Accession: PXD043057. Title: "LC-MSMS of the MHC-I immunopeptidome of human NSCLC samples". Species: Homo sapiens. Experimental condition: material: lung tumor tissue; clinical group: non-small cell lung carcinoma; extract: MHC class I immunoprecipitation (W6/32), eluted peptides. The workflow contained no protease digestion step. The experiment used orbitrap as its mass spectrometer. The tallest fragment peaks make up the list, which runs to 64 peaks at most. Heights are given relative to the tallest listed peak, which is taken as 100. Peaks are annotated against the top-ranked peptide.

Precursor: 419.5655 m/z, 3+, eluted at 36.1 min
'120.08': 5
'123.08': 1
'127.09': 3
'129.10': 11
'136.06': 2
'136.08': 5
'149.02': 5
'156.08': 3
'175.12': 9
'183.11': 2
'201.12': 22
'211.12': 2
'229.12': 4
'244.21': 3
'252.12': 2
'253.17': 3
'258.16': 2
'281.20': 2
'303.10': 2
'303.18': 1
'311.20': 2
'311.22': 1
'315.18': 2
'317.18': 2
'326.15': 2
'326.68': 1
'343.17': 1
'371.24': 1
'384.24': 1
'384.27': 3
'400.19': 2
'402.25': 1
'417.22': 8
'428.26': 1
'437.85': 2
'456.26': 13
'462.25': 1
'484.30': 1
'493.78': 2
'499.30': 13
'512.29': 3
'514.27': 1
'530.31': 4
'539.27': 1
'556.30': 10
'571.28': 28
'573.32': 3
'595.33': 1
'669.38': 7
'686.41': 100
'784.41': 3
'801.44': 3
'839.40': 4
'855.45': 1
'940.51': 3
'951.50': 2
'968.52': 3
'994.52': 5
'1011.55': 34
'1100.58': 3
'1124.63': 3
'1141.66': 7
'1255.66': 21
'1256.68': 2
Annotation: 175.12 [y1] | 303.18 [y2] | 417.22 [y3] | 573.32 [y4] | 686.41 [y5] | 801.44 [y6] | 1141.66 [y9] | 229.12 [b2] | 456.26 [b4] | 571.28 [b5] | 400.19 [y3-NH3] | 556.30 [y4-NH3] | 669.38 [y5-NH3] | 784.41 [y6-NH3] | 940.51 [y7-NH3] | 1011.55 [y8-NH3] | 1124.63 [y9-NH3] | 201.12 [a2] | 428.26 [a4] | 1256.68 [precursor] | 343.17 [internal ARD] | 384.24 [internal IRN] | 512.29 [internal IRNQ]
Candidate peptides: {"DIARDIRNQR": "confident"}
Modified residues: none
Monoisotopic mass: 1255.6745 Da
Precursor error: +0.1 ppm
Explained intensity: 67%
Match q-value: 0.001
Species: Homo sapiens
Measured neutral mass: 1255.675 Da